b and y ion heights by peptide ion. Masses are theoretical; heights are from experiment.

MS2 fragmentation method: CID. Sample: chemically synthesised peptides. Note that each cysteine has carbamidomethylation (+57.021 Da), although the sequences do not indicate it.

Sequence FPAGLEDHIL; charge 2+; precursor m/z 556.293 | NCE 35
867.400|100 b8
867.457|100 y8
434.203|88 b8 2+
434.232|88 y8 2+
490.745|82 b9 2+
482.759|78 y9 2+
796.420|24 y7
245.128|17 b2
245.186|17 y2
316.166|13 b3
626.314|9 y5
497.272|7 y4
486.271|6 b5
730.341|5 b7
739.398|5 y6
964.510|5 y9
382.245|4 y3
615.314|4 b6
373.187|3 b4
980.484|2 b9
370.203|2 y6 2+
313.661|1 y5 2+

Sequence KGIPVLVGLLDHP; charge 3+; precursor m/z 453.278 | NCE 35
495.839|100 b10 2+
439.297|79 b9 2+
621.882|70 b12 2+
368.156|55 y3
354.244|51 b7 2+
481.241|50 y4
375.711|48 y7 2+
651.346|42 y6
608.413|35 b6
432.253|32 y8 2+
382.755|32 b8 2+
326.177|22 y6 2+
594.325|18 y5
764.503|18 b8
396.261|16 b4
297.666|12 y5 2+
553.353|11 b11 2+
615.366|10 y12 2+
707.481|9 b7
253.130|9 y2
530.313|7 y10 2+
750.414|7 y7
586.856|7 y11 2+
877.587|6 b9
304.710|6 b6 2+
299.208|5 b3
241.124|5 y4 2+
248.168|3 b5 2+
186.124|1 b2
150.108|1 b3 2+
863.499|1 y8

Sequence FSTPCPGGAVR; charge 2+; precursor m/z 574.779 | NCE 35
407.205|100 y8 2+
813.404|99 y8
457.729|75 y9 2+
593.239|8 b5
914.451|7 y9
716.351|5 y7
358.679|4 y7 2+
974.440|4 b10
336.155|3 b3
274.187|3 y2
459.267|2 y5
235.108|2 b2
875.372|2 b9
345.224|2 y3
175.119|1 y1
1001.483|1 y10
501.245|1 y10 2+
402.246|1 y4
804.334|1 b8
433.208|1 b4
747.313|1 b7
230.137|1 y5 2+
278.664|1 y6 2+

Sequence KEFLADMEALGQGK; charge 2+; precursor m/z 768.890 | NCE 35
1019.483|100 y10
704.361|91 b6
833.419|79 y8
948.445|71 y9
1279.635|62 y12
573.336|52 y6
1408.678|40 y13
1132.567|34 y11
1148.566|32 b10
389.214|30 y4
589.334|29 b5
964.444|23 b8
502.298|21 y5
702.378|21 y7
518.244|15 b9 2+
518.297|15 b4
1035.482|15 b9
405.213|14 b3
1333.646|13 b12
258.145|12 b2
835.402|11 b7
1390.667|9 b13
603.297|9 b11 2+
695.837|8 b13 2+
482.726|8 b8 2+
640.321|7 y12 2+
1205.587|7 b11
332.193|6 y3
667.326|5 b12 2+
418.205|4 b7 2+
417.213|4 y8 2+
510.245|3 y10 2+
351.693|1 y7 2+

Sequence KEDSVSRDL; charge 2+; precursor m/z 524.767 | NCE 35
459.220|100 b8 2+
920.432|89 y8
791.389|82 y7
676.362|56 y6
490.262|31 y4
373.172|26 b3
589.330|16 y5
401.706|15 b7 2+
258.145|9 b2
559.272|8 b5
403.230|6 y3
460.204|6 b4
802.405|4 b7
323.656|4 b6 2+
295.169|2 y5 2+
247.129|1 y2
646.304|1 b6
338.685|1 y6 2+
917.432|1 b8
280.140|1 b5 2+
396.198|1 y7 2+